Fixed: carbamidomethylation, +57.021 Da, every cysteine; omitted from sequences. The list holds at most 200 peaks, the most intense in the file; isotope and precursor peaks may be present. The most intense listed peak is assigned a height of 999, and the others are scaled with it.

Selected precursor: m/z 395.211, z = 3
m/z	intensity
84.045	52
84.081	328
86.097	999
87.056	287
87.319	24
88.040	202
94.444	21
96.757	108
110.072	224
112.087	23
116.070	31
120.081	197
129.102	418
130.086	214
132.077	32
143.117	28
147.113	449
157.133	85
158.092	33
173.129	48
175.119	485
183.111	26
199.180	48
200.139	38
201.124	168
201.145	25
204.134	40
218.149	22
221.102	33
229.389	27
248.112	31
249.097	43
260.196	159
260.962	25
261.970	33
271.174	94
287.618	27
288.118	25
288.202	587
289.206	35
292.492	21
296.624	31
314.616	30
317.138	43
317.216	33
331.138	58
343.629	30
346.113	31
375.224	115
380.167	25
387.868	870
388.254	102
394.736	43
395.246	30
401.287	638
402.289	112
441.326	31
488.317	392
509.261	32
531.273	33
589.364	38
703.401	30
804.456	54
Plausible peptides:
1. NQHTNTSLIR (prob. 99%)
Modified residues: none
Monoisotopic mass: 1182.6105 Da
Bond coverage: 6 of 9
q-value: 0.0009
Measured neutral mass: 1182.611 Da
Fragment matches: imm(Q-NH3) 84.045, imm(L/I) 86.097, a1 87.056, imm(H) 110.072, imm(R-NH3) 112.087, y1-NH3 158.092, SL-CO internal 173.129, y1 175.119, SL-H2O internal 183.111, SL internal 201.124, y2-NH3 271.174, y2 288.202, y2 M+1 289.206, b3 380.167, y3 401.287, y3 M+1 402.289, y4 488.317, y5 589.364, y7 804.456

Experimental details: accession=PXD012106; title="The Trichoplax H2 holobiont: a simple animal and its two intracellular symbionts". Origin (species): Trichoplax sp. H2. Sample conditions: material: whole animals. Protein digestion was performed with trypsin. Acquisition details: instrument Q Exactive, fragmentation HCD.